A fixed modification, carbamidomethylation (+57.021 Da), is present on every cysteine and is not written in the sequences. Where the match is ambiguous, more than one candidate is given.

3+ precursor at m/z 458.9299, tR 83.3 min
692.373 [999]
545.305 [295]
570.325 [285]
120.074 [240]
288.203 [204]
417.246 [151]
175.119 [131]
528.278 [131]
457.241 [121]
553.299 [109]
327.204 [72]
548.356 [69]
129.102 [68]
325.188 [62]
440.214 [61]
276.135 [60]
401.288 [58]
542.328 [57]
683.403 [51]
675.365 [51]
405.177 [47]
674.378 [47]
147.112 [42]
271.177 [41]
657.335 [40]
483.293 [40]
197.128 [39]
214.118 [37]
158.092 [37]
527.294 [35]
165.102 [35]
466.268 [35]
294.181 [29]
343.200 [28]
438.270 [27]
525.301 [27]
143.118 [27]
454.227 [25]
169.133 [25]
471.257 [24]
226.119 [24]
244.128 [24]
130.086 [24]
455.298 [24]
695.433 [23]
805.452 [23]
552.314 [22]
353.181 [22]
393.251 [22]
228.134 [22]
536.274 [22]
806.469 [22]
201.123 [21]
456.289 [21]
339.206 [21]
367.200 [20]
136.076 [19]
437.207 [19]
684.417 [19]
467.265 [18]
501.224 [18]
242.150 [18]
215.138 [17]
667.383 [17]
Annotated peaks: 175.12 = y1 +R, 288.20 = y2 +L, 417.25 = y3 +E, 545.31 = y4 +Q, 692.37 = y5 +F, 805.45 = y6 +I, 244.13 = b2 +DK, 343.20 = b3 +V, 457.24 = b4 +N, 570.33 = b5 +L, 683.40 = b6 +I, 158.09 = y1-NH3, 271.18 = y2-NH3, 527.29 = y4-H2O, 528.28 = y4-NH3, 226.12 = b2-H2O, 325.19 = b3-H2O, 440.21 = b4-NH3, 552.31 = b5-H2O, 553.30 = b5-NH3, 471.26 = b8-NH3(2+), 542.33 = a5, 214.12 = int. VN, 228.13 = int. NL, 276.14 = int. FQ, 327.20 = int. VNL, 405.18 = int. FQE, 455.30 = int. KVNL
Top hit: DKVNLIFQELR
Confidence in the match: almost certain
Chemical formula: C62H103N17O18
Matched intensity: 71%
Bonds covered: 9 of 10
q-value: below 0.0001
Protein: Uncharacterized protein (g.10496, A0A1B6FNT3)
Residues: 535-545
Observed mass: 1373.768 Da
Stretches of unproven order: D1-K2

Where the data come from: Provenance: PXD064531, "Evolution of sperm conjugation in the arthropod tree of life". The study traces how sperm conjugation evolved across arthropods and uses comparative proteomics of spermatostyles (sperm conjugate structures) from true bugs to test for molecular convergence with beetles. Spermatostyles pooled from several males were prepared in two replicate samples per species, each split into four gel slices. Recorded for this sample: organism: Cuerna striata; material: spermatostyles (pooled from several males); extract: SDS-PAGE gel slice, in-gel tryptic digest; fraction: gel slice 2. The digest was prepared with trypsin. MS/MS acquired on Orbitrap Fusion Lumos.